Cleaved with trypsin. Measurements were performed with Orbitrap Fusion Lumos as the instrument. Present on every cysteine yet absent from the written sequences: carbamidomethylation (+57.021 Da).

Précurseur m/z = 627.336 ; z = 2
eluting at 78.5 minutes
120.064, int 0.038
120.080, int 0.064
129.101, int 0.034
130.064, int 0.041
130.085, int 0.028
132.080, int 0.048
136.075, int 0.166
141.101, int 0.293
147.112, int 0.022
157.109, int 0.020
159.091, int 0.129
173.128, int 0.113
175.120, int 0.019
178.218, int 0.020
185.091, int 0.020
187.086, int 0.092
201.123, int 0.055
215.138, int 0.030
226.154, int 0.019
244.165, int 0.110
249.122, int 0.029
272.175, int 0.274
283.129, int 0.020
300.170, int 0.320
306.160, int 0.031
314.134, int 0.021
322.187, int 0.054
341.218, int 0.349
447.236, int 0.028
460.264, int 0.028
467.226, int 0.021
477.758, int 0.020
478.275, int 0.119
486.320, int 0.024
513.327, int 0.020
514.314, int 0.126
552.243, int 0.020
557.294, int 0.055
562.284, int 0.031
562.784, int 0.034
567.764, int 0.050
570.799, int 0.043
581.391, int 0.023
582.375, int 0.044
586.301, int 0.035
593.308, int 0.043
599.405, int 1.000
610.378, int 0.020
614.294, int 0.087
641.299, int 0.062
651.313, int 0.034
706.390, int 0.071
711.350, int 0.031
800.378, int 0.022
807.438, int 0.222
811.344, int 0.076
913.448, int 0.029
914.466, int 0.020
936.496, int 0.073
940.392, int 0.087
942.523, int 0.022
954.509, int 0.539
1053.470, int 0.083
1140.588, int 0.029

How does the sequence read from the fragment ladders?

From precursor m/z 627.336 and charge 2+, the neutral mass comes to 1252.657 Da.

y ladder, read from the C-terminal end, beginning with water plus a proton (19.018):
y1 147.112: +128.094 = K
y2 244.165: +97.053 = P
y3 341.218: +97.053 = P
y4 478.275: +137.057 = H
y5 593.308: +115.033 = D
y6 706.390: +113.082 = L/I
y7 807.438: +101.048 = T
y8 954.509: +147.071 = F
y9 1140.588: +186.079 = W
Going from the last y ion to the whole peptide (MH+): 113.08 = L/I

Starting from a proton (1.007), the b series reads from the N-terminus:
b2 300.170: +299.163 = possibly L/I + W
b3 447.236: +147.066 = F
b 913.448: +466.212 = a gap, not read here
(MH+ - H2O) less the final b ion: 322.21 = a gap, not read here

So the match is LWFTLDHPPK, and its mass works out to 1252.660 Da. Telling L from I takes more than these masses.

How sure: 99%
Annotated peaks: y8 at 954.509, y3 at 341.218, b2 at 300.170, a2 at 272.175, y7 at 807.438, imm(W) at 159.091, y4 at 478.275, y2 at 244.165, y8-H2O at 936.496, y6 at 706.390, imm(F) at 120.080, y5 at 593.308, y9²⁺ at 570.799, y9-NH3²⁺ 13C at 562.784, y1-H2O at 129.101, y9-NH3²⁺ at 562.284, internal TL at 215.138, y9 at 1140.588, internal FT at 249.122, b7 at 913.448, y4-H2O at 460.264, y1-NH3 at 130.085, b3 at 447.236, y1 at 147.112, internal TLDH at 467.226, y8²⁺ at 477.758, y2-H2O at 226.154